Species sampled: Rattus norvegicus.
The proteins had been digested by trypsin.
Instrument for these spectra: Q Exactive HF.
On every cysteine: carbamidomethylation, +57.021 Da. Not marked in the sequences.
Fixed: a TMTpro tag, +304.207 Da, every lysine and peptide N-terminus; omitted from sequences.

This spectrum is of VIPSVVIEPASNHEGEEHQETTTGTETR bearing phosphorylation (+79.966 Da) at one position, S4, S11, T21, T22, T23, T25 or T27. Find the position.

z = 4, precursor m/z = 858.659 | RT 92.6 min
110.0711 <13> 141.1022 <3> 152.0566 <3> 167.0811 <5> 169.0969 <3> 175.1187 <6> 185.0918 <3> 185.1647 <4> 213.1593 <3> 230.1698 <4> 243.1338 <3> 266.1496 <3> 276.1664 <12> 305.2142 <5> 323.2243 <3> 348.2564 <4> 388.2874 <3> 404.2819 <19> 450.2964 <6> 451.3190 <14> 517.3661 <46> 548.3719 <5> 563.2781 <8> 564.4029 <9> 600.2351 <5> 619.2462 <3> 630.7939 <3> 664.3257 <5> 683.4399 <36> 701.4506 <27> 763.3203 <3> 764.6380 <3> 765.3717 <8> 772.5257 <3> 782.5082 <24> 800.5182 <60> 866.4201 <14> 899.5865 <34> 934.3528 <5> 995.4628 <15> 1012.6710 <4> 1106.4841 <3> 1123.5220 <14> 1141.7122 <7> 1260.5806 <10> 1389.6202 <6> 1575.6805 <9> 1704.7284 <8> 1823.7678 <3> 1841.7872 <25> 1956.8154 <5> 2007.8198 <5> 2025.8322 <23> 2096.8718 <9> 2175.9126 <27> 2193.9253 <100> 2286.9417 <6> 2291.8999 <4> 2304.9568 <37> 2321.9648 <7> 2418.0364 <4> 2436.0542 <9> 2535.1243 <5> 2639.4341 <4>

ion(s): b4 at 701.4506, b5 at 800.5182 and b6 at 899.5865 | fits: S11 | does not fit: S4. Ion evidence (y9 at 995.4628, y10 at 1123.5220 and y16 at 1841.7872) fits S11, not T21. ion(s): y9 at 995.4628, y10 at 1123.5220 and y16 at 1841.7872 | fits: S11 | does not fit: T22. It sits on S11: VIPSVVIEPAS(ph)NHEGEEHQETTTGTETR.

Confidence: near certain, 99%
Labelled peaks: 110.0711 H immonium; 141.1022 int. PA-CO; 167.0811 int. PS-H2O; 169.0969 int. PA; 175.1187 y1; 185.0918 int. PS; 185.1647 int. VI-CO; 213.1593 int. VI; 243.1338 int. IE; 276.1664 y2; 305.2142 tag ion; 404.2819 b1; 517.3661 b2; 563.2781 y5; 630.7939 y11²⁺; 664.3257 y6; 683.4399 b4-H2O; 701.4506 b4; 765.3717 y7; 772.5257 a5; 782.5082 b5-H2O; 800.5182 b5; 866.4201 y8; 899.5865 b6; 995.4628 y9; 1012.6710 b7; 1106.4841 y10-NH3; 1123.5220 y10; 1141.7122 b8; 1260.5806 y11; 1389.6202 y12; 1575.6805 y14; 1704.7284 y15; 1823.7678 y16-H2O; 1841.7872 y16; 2321.9648 y21-H3PO4